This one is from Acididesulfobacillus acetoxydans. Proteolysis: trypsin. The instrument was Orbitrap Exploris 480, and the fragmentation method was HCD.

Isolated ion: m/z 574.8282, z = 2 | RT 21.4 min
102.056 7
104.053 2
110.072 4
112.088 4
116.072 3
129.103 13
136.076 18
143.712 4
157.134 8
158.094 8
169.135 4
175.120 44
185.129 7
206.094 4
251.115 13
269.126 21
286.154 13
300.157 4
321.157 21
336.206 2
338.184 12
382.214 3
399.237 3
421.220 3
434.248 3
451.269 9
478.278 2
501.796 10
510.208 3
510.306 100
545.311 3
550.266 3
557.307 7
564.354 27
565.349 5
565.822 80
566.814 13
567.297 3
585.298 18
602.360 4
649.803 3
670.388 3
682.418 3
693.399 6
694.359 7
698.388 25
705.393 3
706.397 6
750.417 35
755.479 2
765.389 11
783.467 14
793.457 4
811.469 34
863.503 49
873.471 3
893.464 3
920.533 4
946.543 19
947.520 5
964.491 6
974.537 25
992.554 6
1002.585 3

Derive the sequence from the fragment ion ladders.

The precursor ion (m/z 574.8282, charge 2+) has a neutral mass of 1147.642 Da.

y series (read from the C-terminus; start 19.018, water plus a proton):
y1 175.120: +156.102 = R
y2 338.184: +163.064 = Y
y3 451.269: +113.085 = L/I
y4 564.354: +113.085 = L/I
y5 693.399: +129.045 = E
y6 750.417: +57.018 = G
y7 863.503: +113.086 = L/I
The whole peptide (MH+) lies 285.15 above the last y ion, matching a gap that could be E + R, or V + W

b ladder from the N-terminus, baseline proton = 1.007:
b2 286.154: +285.147 = a gap that could be E + R, or V + W
b3 399.237: +113.083 = L/I
b? 585.298: +186.061 = a gap that could be W, or A + D, or E + G
b? 698.388: +113.090 = L/I
b? 811.469: +113.081 = L/I
b? 974.537: +163.068 = Y
Interval from the last b ion to the full peptide (MH+ less H2O): 156.10 = R

Sequence with mass gaps: <285.147>LGELLYR. I and L are not distinguished.

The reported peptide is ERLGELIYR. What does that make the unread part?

- ER: calculated 285.144, observed 285.147
Peptide mass: 1147.635 Da (calculated).

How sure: 0.99
Marked peaks: 510.306: y8++; 565.822: parent-H2O++; 863.503: y7; 175.120: y1; 750.417: y6; 811.469: b7; 564.354: y4; 698.388: b6; 974.537: b8; 321.157: y2-NH3; 269.126: b2-NH3; 946.543: a8; 136.076: immonium Y; 585.298: b5; 286.154: b2; 338.184: y2; 501.796: y8-NH3++; 451.269: y3; 158.094: y1-NH3; 557.307: a5; 102.056: a1; 693.399: y5; 793.457: b7-H2O; 112.088: immonium R-NH3; 300.157: LGE internal; 670.388: a6; 399.237: b3; 567.297: b5-H2O; 382.214: b3-NH3; 1002.585: y8-NH3